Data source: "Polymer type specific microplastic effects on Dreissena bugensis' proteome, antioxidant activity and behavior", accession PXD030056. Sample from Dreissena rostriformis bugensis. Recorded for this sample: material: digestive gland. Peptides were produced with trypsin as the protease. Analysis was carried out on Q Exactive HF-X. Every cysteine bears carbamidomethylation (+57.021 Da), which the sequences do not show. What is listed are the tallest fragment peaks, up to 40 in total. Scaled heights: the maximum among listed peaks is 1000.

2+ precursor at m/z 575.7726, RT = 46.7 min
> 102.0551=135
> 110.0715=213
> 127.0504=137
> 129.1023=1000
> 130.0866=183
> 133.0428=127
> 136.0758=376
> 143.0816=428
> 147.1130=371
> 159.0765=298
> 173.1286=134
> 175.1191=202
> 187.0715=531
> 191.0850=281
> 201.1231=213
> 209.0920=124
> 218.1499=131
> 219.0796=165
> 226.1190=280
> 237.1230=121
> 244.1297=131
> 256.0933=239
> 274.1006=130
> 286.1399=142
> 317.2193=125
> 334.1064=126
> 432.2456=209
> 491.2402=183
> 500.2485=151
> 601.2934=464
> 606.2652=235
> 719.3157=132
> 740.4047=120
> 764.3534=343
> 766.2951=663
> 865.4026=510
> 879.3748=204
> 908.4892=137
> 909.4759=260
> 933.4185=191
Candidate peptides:
1) DAVTYTEHSK (99%)
Modified residues: none
Calculated mass: 1149.5302 Da
Bond coverage: 6 of 9
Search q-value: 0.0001
Source protein: Histone H4 (DPMN_191147, A0A9D3XZ22)
Order not shown by the fragments: D1-A2, E7-S9
Peak assignments: 147.1130 [y_1 +K] | 500.2485 [y_4 +EHS] | 601.2934 [y_5 +T] | 764.3534 [y_6 +Y] | 865.4026 [y_7 +T] | 187.0715 [b_2 +DA] | 286.1399 [b_3 +V] | 129.1023 [y_1-H2O] | 130.0866 [y_1-NH3] | 159.0765 [a_2] | 102.0551 [Imm-E] | 110.0715 [Imm-H] | 136.0758 [Imm-Y]